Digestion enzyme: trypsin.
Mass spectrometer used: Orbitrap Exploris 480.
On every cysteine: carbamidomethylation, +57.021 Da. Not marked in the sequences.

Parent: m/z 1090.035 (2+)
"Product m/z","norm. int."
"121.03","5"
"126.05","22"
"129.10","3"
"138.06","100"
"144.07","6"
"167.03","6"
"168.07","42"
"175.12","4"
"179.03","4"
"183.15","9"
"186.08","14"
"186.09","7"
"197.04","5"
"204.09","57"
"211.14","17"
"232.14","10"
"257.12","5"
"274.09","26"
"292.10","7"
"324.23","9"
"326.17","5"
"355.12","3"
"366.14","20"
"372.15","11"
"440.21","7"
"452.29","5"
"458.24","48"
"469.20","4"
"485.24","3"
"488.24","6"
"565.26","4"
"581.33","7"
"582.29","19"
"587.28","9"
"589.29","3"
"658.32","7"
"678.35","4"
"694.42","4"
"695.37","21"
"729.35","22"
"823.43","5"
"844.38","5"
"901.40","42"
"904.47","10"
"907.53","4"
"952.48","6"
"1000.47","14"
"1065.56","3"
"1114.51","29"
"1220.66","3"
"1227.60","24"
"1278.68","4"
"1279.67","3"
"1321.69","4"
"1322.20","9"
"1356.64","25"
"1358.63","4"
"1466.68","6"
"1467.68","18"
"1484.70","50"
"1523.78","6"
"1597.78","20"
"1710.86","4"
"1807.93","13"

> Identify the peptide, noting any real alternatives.
ANADPLIQELNVGDAAEPEGR (confidence 99%)

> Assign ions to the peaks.
  175.12 y1
  232.14 y2
  458.24 y4
  587.28 y5
  658.32 y6
  729.35 y7
  844.38 y8
  901.40 y9
  1000.47 y10
  1114.51 y11
  1227.60 y12
  1356.64 y13
  1484.70 y14
  1597.78 y15
  1710.86 y16
  1807.93 y17
  904.47 y17²⁺
  186.09 b2
  257.12 b3
  372.15 b4
  469.20 b5
  582.29 b6
  695.37 b7
  823.43 b8
  952.48 b9
  1065.56 b10
  1466.68 y14-H2O
  1467.68 y14-NH3
  355.12 b4-NH3
  565.26 b6-NH3
  678.35 b7-NH3
  183.15 int PL-CO
  211.14 int PL
  324.23 int PLI
  326.17 int DPL
  452.29 int PLIQ
  485.24 int QELN
  581.33 int PLIQE
  694.42 int PLIQEL

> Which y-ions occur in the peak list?
y1, y2, y4, y5, y6, y7, y8, y9, y10, y11, y12, y13, y14, y15, y16 and y17.

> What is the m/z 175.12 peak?
The ion observed at m/z 175.12 is y1. It represents the last residue (R), charge 1+.

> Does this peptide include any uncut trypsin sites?
Zero missed sites.